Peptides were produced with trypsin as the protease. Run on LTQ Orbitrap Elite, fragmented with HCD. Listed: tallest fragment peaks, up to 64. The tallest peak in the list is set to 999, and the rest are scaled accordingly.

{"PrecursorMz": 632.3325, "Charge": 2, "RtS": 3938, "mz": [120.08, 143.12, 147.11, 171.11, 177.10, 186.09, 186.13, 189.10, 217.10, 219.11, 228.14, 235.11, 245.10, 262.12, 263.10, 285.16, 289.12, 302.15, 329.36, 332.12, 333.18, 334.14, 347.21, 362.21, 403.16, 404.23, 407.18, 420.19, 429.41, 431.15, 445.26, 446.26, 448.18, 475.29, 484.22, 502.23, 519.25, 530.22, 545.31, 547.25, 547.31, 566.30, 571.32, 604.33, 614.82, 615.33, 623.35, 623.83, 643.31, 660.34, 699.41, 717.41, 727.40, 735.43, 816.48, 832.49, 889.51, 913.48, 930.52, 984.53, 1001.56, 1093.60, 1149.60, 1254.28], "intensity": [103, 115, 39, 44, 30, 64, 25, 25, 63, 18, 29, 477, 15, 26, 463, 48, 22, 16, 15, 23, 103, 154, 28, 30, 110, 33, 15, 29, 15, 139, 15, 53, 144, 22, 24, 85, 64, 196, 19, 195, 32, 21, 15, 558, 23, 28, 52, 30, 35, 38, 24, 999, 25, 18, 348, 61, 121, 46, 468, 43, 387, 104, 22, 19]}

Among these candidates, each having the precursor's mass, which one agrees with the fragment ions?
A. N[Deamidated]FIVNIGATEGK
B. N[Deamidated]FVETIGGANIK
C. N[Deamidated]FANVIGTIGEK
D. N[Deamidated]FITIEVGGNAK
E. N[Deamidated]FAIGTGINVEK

The answer is C. Counting the matched b and y ions gives 4 for A, 3 for B, 14 for C, 4 for D and 5 for E.

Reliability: probable, 90%
Explained peaks:
  147.11 y1
  333.18 y3
  446.26 y4
  547.31 y5
  604.33 y6
  717.41 y7
  816.48 y8
  930.52 y9
  1001.56 y10
  263.10 b2
  334.14 b3
  448.18 b4
  547.25 b5
  660.34 b6
  699.41 y7-H2O
  984.53 y10-NH3
  566.30 y11-NH3²⁺
  245.10 b2-H2O
  431.15 b4-NH3
  530.22 b5-NH3
  643.31 b6-NH3
  913.48 b9-H2O
  235.11 a2
  420.19 a4
  519.25 a5
  143.12 int IG-CO
  171.11 int IG
  186.09 int AN
  219.11 int FA
  285.16 int ANV
  120.08 imm F